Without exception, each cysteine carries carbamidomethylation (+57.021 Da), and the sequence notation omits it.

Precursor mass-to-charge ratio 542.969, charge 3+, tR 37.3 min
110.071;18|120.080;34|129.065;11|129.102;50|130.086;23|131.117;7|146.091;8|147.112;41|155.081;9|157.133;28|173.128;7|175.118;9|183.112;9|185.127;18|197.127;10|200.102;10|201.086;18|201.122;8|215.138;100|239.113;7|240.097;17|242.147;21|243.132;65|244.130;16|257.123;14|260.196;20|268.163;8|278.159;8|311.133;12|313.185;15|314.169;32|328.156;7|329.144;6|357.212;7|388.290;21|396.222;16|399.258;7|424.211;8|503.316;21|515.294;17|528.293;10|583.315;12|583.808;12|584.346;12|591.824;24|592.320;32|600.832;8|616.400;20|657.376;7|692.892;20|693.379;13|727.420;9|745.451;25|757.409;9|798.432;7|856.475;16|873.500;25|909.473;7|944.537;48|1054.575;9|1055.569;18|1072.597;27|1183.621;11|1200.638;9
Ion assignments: y1 +K = 147.112 | y2 +L = 260.196 | y3 +K = 388.290 | y4 +D = 503.316 | y5 +I = 616.400 | y7 +QE = 873.500 | y8 +A = 944.537 | y9 +Q = 1072.597 | y10²⁺ +Q = 600.832 | y11²⁺ +L = 657.376 | y12²⁺ +A = 692.892 | y13²⁺ +E = 757.409 | b2 +LE = 243.132 | b3 +A = 314.169 | y1-H2O = 129.102 | y1-NH3 = 130.086 | y7-NH3 = 856.475 | y9-H2O = 1054.575 | y9-NH3 = 1055.569 | y9-NH3²⁺ = 528.293 | y10-NH3 = 1183.621 | y10-H2O²⁺ = 591.824 | y10-NH3²⁺ = 592.320 | a2 = 215.138 | int AL-CO = 157.133 | int AL = 185.127 | int QA = 200.102 | int EA = 201.086 | int LQ = 242.147 | int DK = 244.130 | int QQ = 257.123 | int AQE-H2O = 311.133 | int ALQ = 313.185 | int AQE = 329.144 | int IDK = 357.212
Potential peptides:
1. LEALQQAQEIDKLK [secure, 99%]
Monoisotopic mass: 1625.8988 Da
Matched intensity: 71%
Residues the ladder does not order: Q8-E9

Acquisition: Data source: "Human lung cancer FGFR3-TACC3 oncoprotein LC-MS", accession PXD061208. Species: Homo sapiens. Experimental condition: strain: A549; material: cell lysate immunoprecipitate; genotype: FGFR3 overexpression; extract: anti-FLAG immunoprecipitation. Protein digestion was performed with trypsin. Measured on Orbitrap Exploris 480 (HCD).